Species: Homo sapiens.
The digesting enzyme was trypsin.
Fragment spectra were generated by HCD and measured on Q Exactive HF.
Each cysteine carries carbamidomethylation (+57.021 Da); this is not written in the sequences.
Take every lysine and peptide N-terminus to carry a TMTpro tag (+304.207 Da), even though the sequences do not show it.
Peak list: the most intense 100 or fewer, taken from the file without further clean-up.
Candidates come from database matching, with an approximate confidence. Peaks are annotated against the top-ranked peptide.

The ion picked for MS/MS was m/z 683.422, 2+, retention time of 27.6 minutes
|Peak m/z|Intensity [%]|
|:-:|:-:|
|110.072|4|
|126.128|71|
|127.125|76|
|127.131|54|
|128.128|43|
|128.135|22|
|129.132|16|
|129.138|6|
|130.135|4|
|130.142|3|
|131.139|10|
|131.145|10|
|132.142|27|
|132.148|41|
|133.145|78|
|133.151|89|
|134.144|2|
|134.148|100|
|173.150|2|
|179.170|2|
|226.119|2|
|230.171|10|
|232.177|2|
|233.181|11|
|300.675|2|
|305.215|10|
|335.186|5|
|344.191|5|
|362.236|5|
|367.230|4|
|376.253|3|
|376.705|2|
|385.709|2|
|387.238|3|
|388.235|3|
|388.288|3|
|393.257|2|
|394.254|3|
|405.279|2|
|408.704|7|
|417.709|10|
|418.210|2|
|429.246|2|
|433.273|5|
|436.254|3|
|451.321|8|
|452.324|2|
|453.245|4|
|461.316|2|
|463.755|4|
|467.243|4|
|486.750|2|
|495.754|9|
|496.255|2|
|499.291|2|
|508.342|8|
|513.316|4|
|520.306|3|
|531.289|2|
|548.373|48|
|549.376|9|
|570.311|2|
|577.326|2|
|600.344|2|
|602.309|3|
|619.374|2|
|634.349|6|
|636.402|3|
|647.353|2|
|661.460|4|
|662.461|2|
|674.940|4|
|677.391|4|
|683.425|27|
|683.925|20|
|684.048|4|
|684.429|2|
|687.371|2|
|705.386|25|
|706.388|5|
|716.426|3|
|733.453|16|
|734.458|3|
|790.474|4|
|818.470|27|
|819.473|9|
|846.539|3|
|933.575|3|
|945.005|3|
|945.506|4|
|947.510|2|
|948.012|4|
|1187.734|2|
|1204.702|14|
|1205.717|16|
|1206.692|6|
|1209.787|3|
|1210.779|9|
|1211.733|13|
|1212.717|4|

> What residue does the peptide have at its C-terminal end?
Lysine, symbol K.

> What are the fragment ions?
y1 (451.321) | y2 (548.373) | y3 (661.460) | y6 (846.539) | y7 (933.575) | b1 (362.236) | b2 (433.273) | b3 (520.306) | b4 (577.326) | b5 (634.349) | b6 (705.386) | b7 (818.470) | b6-H2O (687.371) | a2 (405.279) | a6 (677.391) | a7 (790.474) | precursor 2+ (683.425) | cleaved tag (305.215) | reporter ion (126.128) | reporter ion (127.125) | reporter ion (127.131) | reporter ion (128.128) | reporter ion (128.135) | reporter ion (129.132) | reporter ion (129.138) | reporter ion (130.135) | reporter ion (130.142) | reporter ion (131.139) | reporter ion (131.145) | reporter ion (132.142) | reporter ion (132.148) | reporter ion (133.145) | reporter ion (133.151) | reporter ion (134.144) | reporter ion (134.148) | y1 iso1 (452.324) | y2 iso1 (549.376) | y3 iso1 (662.461) | precursor 2+ iso1 (683.925) | precursor 2+ iso2 (684.429) | b6 iso1 (706.388) | b7 iso1 (819.473)

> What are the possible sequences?
1. GASGGALPK 0.99

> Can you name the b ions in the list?
b1, b2, b3, b4, b5, b6 and b7.

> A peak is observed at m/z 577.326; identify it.
At m/z 577.326 the ion is b4, which denotes the first 4 residues (GASG), charge 1+.

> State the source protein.
Ubiquitin carboxyl-terminal hydrolase 13 (USP13, Q92995), residues 102 to 110.

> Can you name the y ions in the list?
y1, y2, y3, y6 and y7.